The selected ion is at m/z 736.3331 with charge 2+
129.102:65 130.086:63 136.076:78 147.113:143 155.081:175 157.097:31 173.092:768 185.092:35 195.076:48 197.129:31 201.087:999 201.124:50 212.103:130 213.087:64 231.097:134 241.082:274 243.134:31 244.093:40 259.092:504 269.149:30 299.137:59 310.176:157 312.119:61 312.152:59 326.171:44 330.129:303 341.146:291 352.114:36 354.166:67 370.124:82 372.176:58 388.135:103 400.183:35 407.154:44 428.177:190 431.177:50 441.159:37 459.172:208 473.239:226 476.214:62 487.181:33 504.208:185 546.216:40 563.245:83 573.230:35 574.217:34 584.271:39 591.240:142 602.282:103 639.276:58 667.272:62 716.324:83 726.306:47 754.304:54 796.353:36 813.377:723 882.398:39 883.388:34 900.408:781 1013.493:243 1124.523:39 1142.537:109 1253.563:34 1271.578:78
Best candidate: AEEEISPNEYYK
Conf.: very high
Formula: C65H94N14O25
Explained intensity: 88%
Backbone bonds with an ion: 10 of 11
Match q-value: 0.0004
Residues whose order the peaks leave open: A1-E2
Marked peaks: 201.087 b2 | 900.408 y7 | 173.092 a2 | 813.377 y6 | 259.092 int EE | 330.129 b3 | 341.146 int PNE | 241.082 int EE-H2O | 1013.493 y8 | 473.239 y3 | 459.172 b4 | 428.177 int SPNE | 504.208 int PNEY | 310.176 y2 | 147.113 y1 | 231.097 int EE-CO | 212.103 int PN | 1142.537 y9 | 602.282 y4 | 388.135 int EEE | 716.324 y5 | 370.124 int EEE-H2O | 1271.578 y10 | 136.076 immonium Y | 354.166 int EEI-H2O | 129.102 y1-H2O | 130.086 y1-NH3 | 667.272 int PNEYY | 312.119 b3-H2O | 299.137 int SPN | 372.176 int EEI | 431.177 a4 | 201.124 int IS | 407.154 int NEY | 244.093 int NE | 882.398 y7-H2O | 584.271 y4-H2O | 1124.523 y9-H2O | 441.159 b4-H2O | 796.353 y6-NH3 | 185.092 int SP | 883.388 y7-NH3 | 1253.563 y10-H2O | 243.134 int EI | 157.097 int SP-CO

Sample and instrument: Species listed for the study: Spodoptera frugiperda and Trichoplusia ni. Recorded for this sample: strain: Sf21; material: cells; extract: tryptic peptides, high pH reversed-phase prefractionated; method: MaxQuant Andromeda peak list, HCD FTMS. Digestion of the proteins employed trypsin. Multiply charged fragments may be listed at their singly charged m/z, since the data were charge-deconvoluted.